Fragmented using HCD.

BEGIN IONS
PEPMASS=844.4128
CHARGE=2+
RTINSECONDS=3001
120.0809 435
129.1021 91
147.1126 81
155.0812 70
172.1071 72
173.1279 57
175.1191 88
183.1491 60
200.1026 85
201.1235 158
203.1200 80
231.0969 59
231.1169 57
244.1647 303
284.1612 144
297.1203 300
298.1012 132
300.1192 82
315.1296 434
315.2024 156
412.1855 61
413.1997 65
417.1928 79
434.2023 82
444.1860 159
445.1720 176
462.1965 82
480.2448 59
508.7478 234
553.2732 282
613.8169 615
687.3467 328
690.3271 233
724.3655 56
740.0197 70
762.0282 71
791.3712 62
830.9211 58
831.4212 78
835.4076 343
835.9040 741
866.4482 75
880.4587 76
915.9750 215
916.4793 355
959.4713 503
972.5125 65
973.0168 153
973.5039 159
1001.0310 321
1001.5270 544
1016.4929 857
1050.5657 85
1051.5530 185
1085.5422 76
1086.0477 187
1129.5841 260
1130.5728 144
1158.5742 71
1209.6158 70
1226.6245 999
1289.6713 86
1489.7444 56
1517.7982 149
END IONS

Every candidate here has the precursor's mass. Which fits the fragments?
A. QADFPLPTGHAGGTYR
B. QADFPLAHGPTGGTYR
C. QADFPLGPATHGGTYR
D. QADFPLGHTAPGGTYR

Option C. Matched fragment ions of the b and y series: 11 for A, 11 for B, 15 for C and 13 for D.

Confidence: 0.99
Fragment ions: 175.12: y1, 553.27: y5, 690.33: y6, 791.37: y7, 959.47: y9, 480.24: y9(2+), 1016.49: y10, 508.75: y10(2+), 1129.58: y11, 1226.62: y12, 613.82: y12(2+), 687.35: y13(2+), 200.10: b2, 315.13: b3, 462.20: b4, 1209.62: y12-NH3, 297.12: b3-H2O, 298.10: b3-NH3, 444.19: b4-H2O, 445.17: b4-NH3, 172.11: a2, 434.20: a4, 835.41: precursor-H2O(2+), 835.90: precursor-NH3(2+), 155.08: int GP, 120.08: immonium F